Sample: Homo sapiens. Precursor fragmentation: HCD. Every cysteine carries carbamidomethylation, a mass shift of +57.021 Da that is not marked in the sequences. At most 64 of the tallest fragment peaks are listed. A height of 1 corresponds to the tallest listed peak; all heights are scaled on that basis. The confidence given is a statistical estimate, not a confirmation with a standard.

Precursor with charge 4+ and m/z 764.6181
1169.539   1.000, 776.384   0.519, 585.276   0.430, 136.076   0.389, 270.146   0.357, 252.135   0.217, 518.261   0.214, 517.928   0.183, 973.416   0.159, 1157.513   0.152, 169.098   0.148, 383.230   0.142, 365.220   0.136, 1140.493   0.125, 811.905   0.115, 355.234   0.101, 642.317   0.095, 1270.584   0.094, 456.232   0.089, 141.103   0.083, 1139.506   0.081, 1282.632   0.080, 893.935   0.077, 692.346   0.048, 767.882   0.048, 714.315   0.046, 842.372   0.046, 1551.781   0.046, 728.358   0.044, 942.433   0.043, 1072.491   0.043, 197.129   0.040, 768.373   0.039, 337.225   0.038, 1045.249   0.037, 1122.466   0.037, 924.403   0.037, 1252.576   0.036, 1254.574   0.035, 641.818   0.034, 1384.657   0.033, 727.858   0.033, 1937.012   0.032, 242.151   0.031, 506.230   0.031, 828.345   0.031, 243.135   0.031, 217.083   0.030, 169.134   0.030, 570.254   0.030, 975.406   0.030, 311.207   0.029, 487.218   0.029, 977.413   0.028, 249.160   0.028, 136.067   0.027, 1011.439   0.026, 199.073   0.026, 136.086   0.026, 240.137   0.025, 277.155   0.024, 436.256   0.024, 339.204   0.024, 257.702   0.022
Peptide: GALENNDNISEIYAPATLPVMQEEHGSR (prob. 99%)
Modifications: none | Elemental formula: C129H203N37O47S | Error: +2.6 ppm | Backbone bonds with an ion: 16 of 27 | From protein: NIPA-like protein 3 (NIPAL3, Q6P499) | Location: 363-390
Assigned peaks: 1169.539 (y10), 776.384 (y14 2+), 585.276 (y5), 136.076 (immonium Y), 270.146 (internal PAT), 252.135 (internal PAT-H2O), 518.261 (y14 3+ isotope), 517.928 (y14 3+), 973.416 (y8), 1157.513 (b11), 169.098 (internal AP), 383.230 (internal PATL), 1140.493 (b11-NH3), 811.905 (y15 2+), 1270.584 (b12), 456.232 (y4), 141.103 (internal AP-CO), 1139.506 (b11-H2O), 1282.632 (y11), 692.346 (y12 2+), 767.882 (y14-NH3 2+), 714.315 (b7), 842.372 (y7), 1551.781 (y14), 728.358 (y13 2+ isotope), 1072.491 (y9), 197.129 (internal PV), 924.403 (b9-NH3), 1252.576 (b12-H2O), 641.818 (y11 2+), 727.858 (y13 2+), 242.151 (b3), 828.345 (b8), 243.135 (internal LE), 217.083 (internal SE), 169.134 (internal PV-CO), 487.218 (y8 2+), 249.160 (internal IY-CO), 1011.439 (b10-NH3), 199.073 (internal SE-H2O), 240.137 (internal APA), 277.155 (internal IY)